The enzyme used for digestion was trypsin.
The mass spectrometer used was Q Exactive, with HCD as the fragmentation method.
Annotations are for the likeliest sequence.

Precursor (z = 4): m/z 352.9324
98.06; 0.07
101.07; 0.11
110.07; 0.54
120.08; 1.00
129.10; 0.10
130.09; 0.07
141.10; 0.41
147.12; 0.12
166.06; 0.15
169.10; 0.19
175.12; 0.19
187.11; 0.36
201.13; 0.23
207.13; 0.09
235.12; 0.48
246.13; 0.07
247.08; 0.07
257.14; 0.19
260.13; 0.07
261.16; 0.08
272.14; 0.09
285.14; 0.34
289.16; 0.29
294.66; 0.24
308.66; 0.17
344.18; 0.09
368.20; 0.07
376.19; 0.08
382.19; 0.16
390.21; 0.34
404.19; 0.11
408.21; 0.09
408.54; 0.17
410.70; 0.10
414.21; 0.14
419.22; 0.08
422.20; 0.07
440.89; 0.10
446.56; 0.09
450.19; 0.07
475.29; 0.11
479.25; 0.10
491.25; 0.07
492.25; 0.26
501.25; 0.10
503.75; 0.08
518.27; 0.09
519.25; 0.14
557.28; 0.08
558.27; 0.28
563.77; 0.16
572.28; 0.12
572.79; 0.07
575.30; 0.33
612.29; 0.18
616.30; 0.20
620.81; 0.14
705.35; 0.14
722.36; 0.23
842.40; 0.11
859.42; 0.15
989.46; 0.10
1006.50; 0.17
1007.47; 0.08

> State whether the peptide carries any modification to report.
No, none.

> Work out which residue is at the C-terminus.
R, arginine.

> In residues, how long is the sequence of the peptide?
Number of residues: 12.

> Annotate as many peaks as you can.
175.12 y1 +R
289.16 y2 +N
390.21 y3 +T
518.27 y4 +Q
575.30 y5 +G
722.36 y6 +F
859.42 y7 +H
1006.50 y8 +F
503.75 y8²⁺
572.28 y9²⁺ +H
620.81 y10²⁺ +P
414.21 y10³⁺
446.56 y11³⁺ +P
169.10 b2 +AP
344.18 b6²⁺
272.14 y2-NH3
501.25 y4-NH3
557.28 y5-H2O
558.27 y5-NH3
842.40 y7-NH3
989.46 y8-NH3
563.77 y9-NH3²⁺
612.29 y10-NH3²⁺
141.10 a2
207.13 internal PH-CO
235.12 internal PH
257.14 internal HF-CO
285.14 internal HF
382.19 internal PHF
422.20 internal HFH
479.25 internal PPHF
616.30 internal PPHFH
101.07 immonium Q
110.07 immonium H
120.08 immonium F

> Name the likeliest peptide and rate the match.
* APPHFHFGQTNR: almost certain

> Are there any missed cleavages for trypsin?
No missed cleavages.

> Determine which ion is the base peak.
m/z: 120.08 | Ion: immonium F | Description: the immonium ion of phenylalanine

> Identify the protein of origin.
Elongation factor 1-gamma (EEF1G, P26641), residues 34 to 45.

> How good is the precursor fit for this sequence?
Calculated m/z: 352.9272; error: +14.8 ppm.